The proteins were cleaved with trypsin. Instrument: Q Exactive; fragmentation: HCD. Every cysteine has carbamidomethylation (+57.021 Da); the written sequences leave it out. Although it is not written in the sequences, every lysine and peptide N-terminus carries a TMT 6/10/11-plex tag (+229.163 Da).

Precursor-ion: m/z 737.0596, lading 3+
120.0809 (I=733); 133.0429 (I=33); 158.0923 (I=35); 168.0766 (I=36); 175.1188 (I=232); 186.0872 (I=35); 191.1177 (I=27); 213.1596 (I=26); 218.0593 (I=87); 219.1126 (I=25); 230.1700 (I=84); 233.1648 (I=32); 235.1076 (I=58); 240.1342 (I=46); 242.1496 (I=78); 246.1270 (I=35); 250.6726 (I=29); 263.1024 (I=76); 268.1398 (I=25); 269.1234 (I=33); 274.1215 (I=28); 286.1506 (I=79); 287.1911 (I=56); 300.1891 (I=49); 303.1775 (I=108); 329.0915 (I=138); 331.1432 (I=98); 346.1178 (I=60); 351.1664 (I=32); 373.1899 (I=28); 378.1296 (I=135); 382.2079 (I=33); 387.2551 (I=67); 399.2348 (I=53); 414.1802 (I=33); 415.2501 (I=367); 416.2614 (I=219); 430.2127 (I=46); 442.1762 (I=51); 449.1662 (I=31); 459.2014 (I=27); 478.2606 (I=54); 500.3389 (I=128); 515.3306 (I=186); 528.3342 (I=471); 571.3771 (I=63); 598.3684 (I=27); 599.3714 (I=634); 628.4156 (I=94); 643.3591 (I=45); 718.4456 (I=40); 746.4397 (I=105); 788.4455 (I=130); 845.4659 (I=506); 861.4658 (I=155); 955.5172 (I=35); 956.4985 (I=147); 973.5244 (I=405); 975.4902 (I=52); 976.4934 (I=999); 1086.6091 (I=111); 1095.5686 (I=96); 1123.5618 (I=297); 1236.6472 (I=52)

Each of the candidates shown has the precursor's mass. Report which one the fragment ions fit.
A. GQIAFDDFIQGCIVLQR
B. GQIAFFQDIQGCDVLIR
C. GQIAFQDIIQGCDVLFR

It is A, GQIAFDDFIQGCIVLQR.

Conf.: almost certain, 99%
Matched peaks:
b7	976.4934
imm. F	120.0809
b4	599.3714
y7	845.4659
b3	528.3342
y8	973.5244
b2	415.2501
b8	1123.5618
y1	175.1188
y3	416.2614
y4	515.3306
b6	861.4658
y8-NH3	956.4985
internal FDD	378.1296
y6	788.4455
a3	500.3389
y9	1086.6091
y2	303.1775
b5	746.4397
internal GCI	331.1432
a8	1095.5686
y5	628.4156
internal GC	218.0593
whole tag	230.1700
y2-NH3	286.1506
internal QI	242.1496
internal FD	263.1024
a2	387.2551
a4	571.3771
internal QGC	346.1178
internal FD-CO	235.1076
b1	287.1911
y3-NH3	399.2348
b9	1236.6472
internal GCIV	430.2127
a5	718.4456
y1-NH3	158.0923
internal QG	186.0872
internal CI-CO	246.1270
imm. C(cam)	133.0429
internal AFDD	449.1662
internal CIV	373.1899
internal CI	274.1215
internal IQGC	459.2014
internal AF-CO	191.1177
internal IV	213.1596
internal AF	219.1126